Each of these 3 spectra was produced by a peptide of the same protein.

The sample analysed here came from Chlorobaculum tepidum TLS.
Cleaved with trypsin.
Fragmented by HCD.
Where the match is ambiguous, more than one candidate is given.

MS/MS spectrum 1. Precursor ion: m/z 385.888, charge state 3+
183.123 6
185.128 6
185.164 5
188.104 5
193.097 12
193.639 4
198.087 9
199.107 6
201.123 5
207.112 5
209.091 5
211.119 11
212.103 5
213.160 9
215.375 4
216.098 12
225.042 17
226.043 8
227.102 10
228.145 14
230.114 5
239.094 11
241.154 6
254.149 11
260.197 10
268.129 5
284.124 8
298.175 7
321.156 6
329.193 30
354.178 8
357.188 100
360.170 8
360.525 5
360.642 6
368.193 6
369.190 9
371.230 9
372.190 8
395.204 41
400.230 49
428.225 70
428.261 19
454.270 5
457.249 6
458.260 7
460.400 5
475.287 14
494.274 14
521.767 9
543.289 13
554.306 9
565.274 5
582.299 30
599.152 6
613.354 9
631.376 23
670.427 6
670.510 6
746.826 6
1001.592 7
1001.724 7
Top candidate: RAEAPGVNTLK
Confidence: 99%
Fragment assignments:
mz,ion
188.104,int(NT-CO)
198.087,int(NT-H2O)
211.119,b2-NH3
216.098,int(NT)
228.145,b2
254.149,int(PGV)
260.197,y2
329.193,a3
357.188,b3
368.193,int(PGVN)
372.190,int(GVNT)
400.230,a4
428.225,b4
458.260,y4-NH3
475.287,y4
554.306,a6
565.274,b6-NH3
582.299,b6
631.376,y6

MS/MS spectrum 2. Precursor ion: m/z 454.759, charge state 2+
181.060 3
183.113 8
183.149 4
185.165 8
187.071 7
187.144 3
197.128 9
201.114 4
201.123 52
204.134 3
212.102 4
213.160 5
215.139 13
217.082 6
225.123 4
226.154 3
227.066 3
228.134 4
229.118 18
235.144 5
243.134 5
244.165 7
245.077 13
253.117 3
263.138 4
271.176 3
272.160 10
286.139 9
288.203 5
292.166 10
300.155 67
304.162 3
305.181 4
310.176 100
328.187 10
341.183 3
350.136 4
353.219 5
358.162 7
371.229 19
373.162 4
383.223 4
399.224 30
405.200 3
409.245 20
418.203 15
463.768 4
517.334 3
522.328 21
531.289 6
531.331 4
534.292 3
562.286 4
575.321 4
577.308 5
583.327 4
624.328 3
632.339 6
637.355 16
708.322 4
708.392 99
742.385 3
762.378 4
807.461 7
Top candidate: TVADLVYK
Confidence: 99%
Fragment assignments:
mz,ion
183.113,b2-H2O
185.165,int(LV-CO)
187.071,int(AD)
201.123,b2
213.160,int(LV)
229.118,int(DL)
235.144,int(VY-CO)
244.165,a3
263.138,int(VY)
272.160,b3
286.139,int(VAD)
292.166,y2-H2O
300.155,int(ADL)
310.176,y2
328.187,int(DLV)
399.224,int(VADL)
409.245,y3
522.328,y4
637.355,y5
708.392,y6
807.461,y7

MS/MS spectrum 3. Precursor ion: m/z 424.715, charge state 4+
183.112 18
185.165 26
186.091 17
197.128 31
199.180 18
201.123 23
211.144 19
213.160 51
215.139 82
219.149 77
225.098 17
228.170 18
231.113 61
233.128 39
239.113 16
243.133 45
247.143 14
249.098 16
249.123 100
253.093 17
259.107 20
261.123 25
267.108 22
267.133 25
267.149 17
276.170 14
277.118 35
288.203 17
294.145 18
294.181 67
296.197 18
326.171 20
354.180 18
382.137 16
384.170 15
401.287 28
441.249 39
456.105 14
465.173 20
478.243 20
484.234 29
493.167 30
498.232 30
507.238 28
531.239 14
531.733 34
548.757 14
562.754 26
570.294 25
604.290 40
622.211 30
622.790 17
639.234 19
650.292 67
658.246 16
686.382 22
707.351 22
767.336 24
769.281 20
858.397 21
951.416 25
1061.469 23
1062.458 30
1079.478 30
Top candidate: LEFVKQEDHEFFK
Confidence: 99%
Fragment assignments:
mz,ion
215.139,a2
243.133,b2
276.170,y2-H2O
294.181,y2
354.180,y5(2+)
382.137,int(EDH)
441.249,y3
531.239,y8-H2O(2+)
531.733,y8-NH3(2+)
570.294,y4
604.290,y9(2+)
707.351,y5
951.416,y7
1061.469,y8-H2O
1062.458,y8-NH3
1079.478,y8

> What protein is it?
Hydrogenase/sulfur reductase, gamma subunit (hydG-2, Q8KD07).

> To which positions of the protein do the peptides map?
RAEAPGVNTLK (14-24), LEFVKQEDHEFFK (25-37), TVADLVYK (150-157).

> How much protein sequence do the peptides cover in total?
32 of 278 residues; coverage 12%.